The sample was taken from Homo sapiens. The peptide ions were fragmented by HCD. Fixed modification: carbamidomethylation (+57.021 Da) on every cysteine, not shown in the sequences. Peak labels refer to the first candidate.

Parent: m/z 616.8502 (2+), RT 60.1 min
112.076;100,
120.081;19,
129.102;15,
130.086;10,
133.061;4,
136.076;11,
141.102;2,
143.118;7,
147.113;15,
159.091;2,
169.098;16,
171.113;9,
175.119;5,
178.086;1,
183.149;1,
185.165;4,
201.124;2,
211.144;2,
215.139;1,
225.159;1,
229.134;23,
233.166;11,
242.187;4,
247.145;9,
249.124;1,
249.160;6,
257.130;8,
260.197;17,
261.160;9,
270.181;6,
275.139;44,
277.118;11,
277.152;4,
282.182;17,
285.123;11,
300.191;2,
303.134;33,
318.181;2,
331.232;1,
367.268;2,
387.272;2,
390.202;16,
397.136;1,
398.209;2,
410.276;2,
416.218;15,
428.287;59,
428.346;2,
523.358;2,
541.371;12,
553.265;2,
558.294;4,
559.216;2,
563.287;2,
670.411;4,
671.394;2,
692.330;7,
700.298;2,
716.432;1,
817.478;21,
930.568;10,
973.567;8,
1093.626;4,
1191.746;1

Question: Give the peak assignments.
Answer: 147.113 -> y1, 260.197 -> y2, 331.232 -> y3, 428.287 -> y4, 541.371 -> y5, 670.411 -> y6, 817.478 -> y7, 930.568 -> y8, 1093.626 -> y9, 303.134 -> b2, 416.218 -> b3, 563.287 -> b4, 692.330 -> b5, 129.102 -> y1-H2O, 130.086 -> y1-NH3, 242.187 -> y2-H2O, 410.276 -> y4-H2O, 285.123 -> b2-H2O, 398.209 -> b3-H2O, 112.076 -> a1, 275.139 -> a2, 141.102 -> int(PA-CO), 169.098 -> int(PA), 183.149 -> int(LP-CO), 211.144 -> int(LP), 233.166 -> int(LF-CO), 249.124 -> int(FE-CO), 261.160 -> int(LF), 277.118 -> int(FE), 282.182 -> int(LPA), 390.202 -> int(LFE), 553.265 -> int(YLFE), 120.081 -> imm(F), 136.076 -> imm(Y)

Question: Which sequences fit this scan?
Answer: [Acetyl]-PYLFELPALK (confident)

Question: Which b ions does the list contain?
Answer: b2, b3, b4 and b5.

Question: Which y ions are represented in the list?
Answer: y1, y2, y3, y4, y5, y6, y7, y8 and y9.